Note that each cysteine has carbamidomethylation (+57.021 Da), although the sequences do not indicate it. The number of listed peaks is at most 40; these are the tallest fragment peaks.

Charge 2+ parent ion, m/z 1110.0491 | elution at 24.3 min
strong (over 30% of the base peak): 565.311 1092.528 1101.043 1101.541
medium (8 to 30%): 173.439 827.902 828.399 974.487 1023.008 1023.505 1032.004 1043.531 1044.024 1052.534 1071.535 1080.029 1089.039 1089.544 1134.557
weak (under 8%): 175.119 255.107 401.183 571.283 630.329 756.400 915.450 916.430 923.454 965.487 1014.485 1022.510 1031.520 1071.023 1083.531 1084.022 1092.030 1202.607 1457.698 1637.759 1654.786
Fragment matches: y1 +R (175.12); y4 +VQY (565.31); y8 (923.45); y10 +PN (1134.56); y17^2 (974.49); y18^2 +R (1052.53); b3 +DRE (401.18); b5 +VA (571.28); b15 (1654.79); b15^2 (827.90); b18^2 +VQY (1023.01); y17-18^2 (965.49); y18-18^2 (1043.53); y18-17^2 (1044.02); b2-17 (255.11); b15-17 (1637.76); b18-17^2 (1014.49); precursor-18^2 (1101.04); precursor-17^2 (1101.54); b15^2 M+1 (828.40); b18^2 M+1 (1023.51)
Shortlist:
1. DREVAPAW[Trp->Kynurenin]RPNGSVDVQYR (prob. 35%)
Neutral mass: 2218.084 Da

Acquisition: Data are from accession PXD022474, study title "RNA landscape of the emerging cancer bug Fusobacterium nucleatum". Derived from Fusobacterium nucleatum subsp. nucleatum ATCC 23726. Protein cleavage by trypsin. The instrument was Orbitrap Fusion, and the fragmentation method was HCD.